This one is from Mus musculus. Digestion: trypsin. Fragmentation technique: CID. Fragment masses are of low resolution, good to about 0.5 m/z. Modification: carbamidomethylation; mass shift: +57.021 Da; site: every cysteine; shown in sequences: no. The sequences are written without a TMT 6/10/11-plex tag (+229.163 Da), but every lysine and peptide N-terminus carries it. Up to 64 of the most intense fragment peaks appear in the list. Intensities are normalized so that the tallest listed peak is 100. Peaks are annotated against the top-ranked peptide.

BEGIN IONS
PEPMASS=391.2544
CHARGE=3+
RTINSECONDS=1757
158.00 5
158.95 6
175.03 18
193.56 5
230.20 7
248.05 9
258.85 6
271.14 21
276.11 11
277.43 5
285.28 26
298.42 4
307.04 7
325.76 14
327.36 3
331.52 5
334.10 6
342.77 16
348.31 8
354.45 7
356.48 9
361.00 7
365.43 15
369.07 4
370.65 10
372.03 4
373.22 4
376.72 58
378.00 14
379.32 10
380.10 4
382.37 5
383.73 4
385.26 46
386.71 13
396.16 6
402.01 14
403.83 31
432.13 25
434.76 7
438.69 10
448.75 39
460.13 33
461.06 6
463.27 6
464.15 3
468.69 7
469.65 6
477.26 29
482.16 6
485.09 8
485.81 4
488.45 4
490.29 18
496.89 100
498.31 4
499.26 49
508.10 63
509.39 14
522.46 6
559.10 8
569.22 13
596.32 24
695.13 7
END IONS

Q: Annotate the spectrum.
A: 175.03 = y1 +R, 276.11 = y2 +T, 460.13 = y4 +AL, 448.75 = b6 2+, 158.00 = y1-NH3, 271.14 = y5-H2O 2+, 596.32 = b3-NH3, 490.29 = b7-H2O 2+, 499.26 = b2 or b7 2+, 385.26 = p-H2O 3+, 461.06 = y4 13C

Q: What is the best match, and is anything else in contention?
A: RLNVALTR (0.95)

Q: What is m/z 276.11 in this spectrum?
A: The signal at m/z 276.11 is annotated y2: the last 2 residues (TR), charge 1+.

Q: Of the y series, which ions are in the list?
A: y1, y2 and y4.

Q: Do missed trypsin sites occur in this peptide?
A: Missed after R1; count 1.

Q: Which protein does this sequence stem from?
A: DNA replication ATP-dependent helicase/nuclease DNA2 (Dna2, Q6ZQJ5), residues 1001 to 1008 (not unique: other genes encoding it, 1).